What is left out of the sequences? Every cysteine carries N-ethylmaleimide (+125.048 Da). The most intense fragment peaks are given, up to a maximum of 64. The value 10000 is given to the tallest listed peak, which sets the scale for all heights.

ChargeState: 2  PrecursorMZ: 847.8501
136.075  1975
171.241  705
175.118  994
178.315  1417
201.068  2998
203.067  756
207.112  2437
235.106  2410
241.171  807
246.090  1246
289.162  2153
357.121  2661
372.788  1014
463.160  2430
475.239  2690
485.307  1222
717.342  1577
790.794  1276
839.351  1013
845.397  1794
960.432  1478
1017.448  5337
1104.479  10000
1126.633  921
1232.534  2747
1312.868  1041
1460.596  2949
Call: YACQSGDQNQWNR
ID confidence: 0.99
Mods: only the fixed ones; Chemical formula: C70H99N23O25S; Theoretical neutral mass: 1693.6903 Da; Cleavages seen: 10 of 12; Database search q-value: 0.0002; Neutral mass: 1693.686 Da; Order taken from the database: Y1-A2, N9-Q10
Identified fragments:
136.075  1975 <imm(Y)>
171.241  705 <none>
175.118  994 <y1+>
178.315  1417 <none>
201.068  2998 <none>
203.067  756 <none>
207.112  2437 <a2+>
235.106  2410 <b2+>
241.171  807 <none>
246.090  1246 <none>
289.162  2153 <y2+>
357.121  2661 <internal CQ>
372.788  1014 <none>
463.160  2430 <b3+>
475.239  2690 <y3+>
485.307  1222 <none>
717.342  1577 <y5+>
790.794  1276 <none>
839.351  1013 <none>
845.397  1794 <y6+>
960.432  1478 <y7+>
1017.448  5337 <y8+>
1104.479  10000 <y9+>
1126.633  921 <none>
1232.534  2747 <y10+>
1312.868  1041 <none>
1460.596  2949 <y11+>

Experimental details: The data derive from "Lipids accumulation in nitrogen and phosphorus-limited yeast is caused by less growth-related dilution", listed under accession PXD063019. Species listed for the study: Yarrowia lipolytica and Rhodotorula toruloides. Recorded for this sample: strain: IFO0880; material: cells; method: label-free data-dependent acquisition, Orbitrap Fusion Lumos. The enzyme used for digestion was trypsin. The fragments were produced by HCD.